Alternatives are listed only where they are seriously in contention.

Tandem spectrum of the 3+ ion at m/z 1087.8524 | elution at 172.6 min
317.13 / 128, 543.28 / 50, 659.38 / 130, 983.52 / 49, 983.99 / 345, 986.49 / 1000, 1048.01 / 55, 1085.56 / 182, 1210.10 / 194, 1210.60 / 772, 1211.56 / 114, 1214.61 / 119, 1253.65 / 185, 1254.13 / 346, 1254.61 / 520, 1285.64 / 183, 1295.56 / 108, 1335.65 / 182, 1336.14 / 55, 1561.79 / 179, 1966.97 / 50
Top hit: VGC[Carbamidomethyl]FQYSPVEGAPAN[Deamidated]DLGLAEVPDDVKQER
Probability: 0.80
Neutral mass: 3260.535 Da
Annotated peaks: 317.13 [b3], 543.28 [y9(2+)], 659.38 [y5], 983.99 [y18(2+)], 986.49 [y8], 1048.01 [y20(2+)], 1085.56 [y9], 1210.60 [y23(2+)], 1214.61 [y10], 1254.13 [y24(2+)], 1285.64 [y11], 1295.56 [b12], 1335.65 [y25(2+)], 1966.97 [y18]

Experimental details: The origin of the sample is Pseudomonas putida KT2440. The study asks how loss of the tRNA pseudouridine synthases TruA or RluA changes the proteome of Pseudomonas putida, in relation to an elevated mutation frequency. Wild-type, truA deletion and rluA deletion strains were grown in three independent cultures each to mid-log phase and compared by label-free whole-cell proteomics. Conditions of this sample: strain: PaW85 (KT2440 isogenic); material: whole cells; genotype: wild type; medium: M9 glucose + casamino acids; time: mid-log phase. Peptides were produced with trypsin as the protease. The mass spectrometer was LTQ Orbitrap XL.